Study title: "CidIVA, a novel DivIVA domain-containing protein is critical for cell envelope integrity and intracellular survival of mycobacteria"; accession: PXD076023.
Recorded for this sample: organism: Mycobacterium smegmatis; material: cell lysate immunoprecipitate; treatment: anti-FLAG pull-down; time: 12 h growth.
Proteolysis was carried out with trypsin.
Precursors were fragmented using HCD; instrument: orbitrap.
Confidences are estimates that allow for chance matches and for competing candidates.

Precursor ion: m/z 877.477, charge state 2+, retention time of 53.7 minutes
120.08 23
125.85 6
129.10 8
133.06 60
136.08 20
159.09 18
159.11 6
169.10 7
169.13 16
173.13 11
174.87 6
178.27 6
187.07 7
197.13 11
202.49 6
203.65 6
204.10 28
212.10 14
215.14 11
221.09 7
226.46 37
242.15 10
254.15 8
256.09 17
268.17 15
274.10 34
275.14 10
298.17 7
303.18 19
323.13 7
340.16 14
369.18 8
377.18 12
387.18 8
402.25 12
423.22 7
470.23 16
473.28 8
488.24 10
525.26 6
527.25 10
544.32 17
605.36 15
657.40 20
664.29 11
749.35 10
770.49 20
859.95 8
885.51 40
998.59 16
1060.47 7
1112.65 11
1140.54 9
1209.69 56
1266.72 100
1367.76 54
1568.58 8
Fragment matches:
303.18,y3 +AGR
402.25,y4 +V
473.28,y5 +A
544.32,y6 +A
657.40,y7 +L
770.49,y8 +L
885.51,y9 +D
998.59,y10 +L
1112.65,y11 +N
1209.69,y12 +P
605.36,y12++
1266.72,y13 +G
1367.76,y14 +T
274.10,b3 +DGT
387.18,b4 +L
488.24,b5 +T
256.09,b3-H2O
369.18,b4-H2O
470.23,b5-H2O
527.25,b6-H2O
197.13,TL-H2O internal
212.10,PN internal
215.14,TL internal
242.15,AAV internal
Interpretation: DGTLTGPNLDLLAAVAGR (99%)
Mods: none; Backbone bonds with an ion: 13 of 17; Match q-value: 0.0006